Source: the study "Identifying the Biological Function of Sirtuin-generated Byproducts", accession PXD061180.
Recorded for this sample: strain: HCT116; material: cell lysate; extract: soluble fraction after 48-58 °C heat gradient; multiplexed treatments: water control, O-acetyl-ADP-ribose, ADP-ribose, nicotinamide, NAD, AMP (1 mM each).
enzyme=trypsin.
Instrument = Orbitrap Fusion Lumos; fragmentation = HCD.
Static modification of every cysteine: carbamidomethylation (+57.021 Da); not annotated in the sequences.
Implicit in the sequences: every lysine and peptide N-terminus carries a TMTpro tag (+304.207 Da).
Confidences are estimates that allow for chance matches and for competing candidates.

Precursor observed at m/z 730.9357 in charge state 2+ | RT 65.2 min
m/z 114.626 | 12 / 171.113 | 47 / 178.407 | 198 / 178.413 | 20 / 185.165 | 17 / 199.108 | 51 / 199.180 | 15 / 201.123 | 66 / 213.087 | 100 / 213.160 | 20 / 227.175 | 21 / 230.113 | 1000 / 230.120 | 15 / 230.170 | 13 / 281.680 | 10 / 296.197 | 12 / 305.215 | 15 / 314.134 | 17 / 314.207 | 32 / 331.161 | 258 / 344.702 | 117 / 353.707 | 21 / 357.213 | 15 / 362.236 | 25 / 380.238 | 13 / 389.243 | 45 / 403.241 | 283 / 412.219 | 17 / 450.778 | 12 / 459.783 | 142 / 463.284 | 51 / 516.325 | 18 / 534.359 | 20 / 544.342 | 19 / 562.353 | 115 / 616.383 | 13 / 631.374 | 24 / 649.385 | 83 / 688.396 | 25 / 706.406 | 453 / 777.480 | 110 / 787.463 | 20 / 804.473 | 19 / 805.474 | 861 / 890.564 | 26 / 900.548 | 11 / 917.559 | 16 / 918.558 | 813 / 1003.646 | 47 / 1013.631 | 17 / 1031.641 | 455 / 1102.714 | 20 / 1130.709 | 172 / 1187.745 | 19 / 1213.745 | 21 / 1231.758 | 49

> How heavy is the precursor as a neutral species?
Multiplying (m/z − 1.00728) by 2 gives a neutral mass of 1459.857 Da.

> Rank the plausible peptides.
GTVSGVLLVTPN
Confidence: 99%

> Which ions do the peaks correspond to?
230.113 (y2), 805.474 (b6), 918.558 (b7), 1031.641 (b8), 706.406 (b5), 331.161 (y3), 1130.709 (b9), 562.353 (b3), 777.480 (a6), 213.087 (y2-NH3), 649.385 (b4), 201.123 (TV internal), 463.284 (b2), 199.108 (TP internal), 1231.758 (b10), 1003.646 (a8), 171.113 (TP-CO internal), 314.207 (LVT internal), 890.564 (a7), 362.236 (b1), 688.396 (b5-H2O), 631.374 (b4-H2O), 227.175 (LL internal), 1213.745 (b10-H2O), 787.463 (b6-H2O), 534.359 (a3), 213.160 (VL internal), 1102.714 (a9), 544.342 (b3-H2O), 185.165 (VL-CO internal), 314.134 (y3-NH3), 1013.631 (b8-H2O), 412.219 (y4-H2O), 305.215 (cleaved tag), 357.213 (SGVL internal), 199.180 (LL-CO internal), 296.197 (LVT-H2O internal), 900.548 (b7-H2O)

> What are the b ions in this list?
b1, b2, b3, b4, b5, b6, b7, b8, b9 and b10.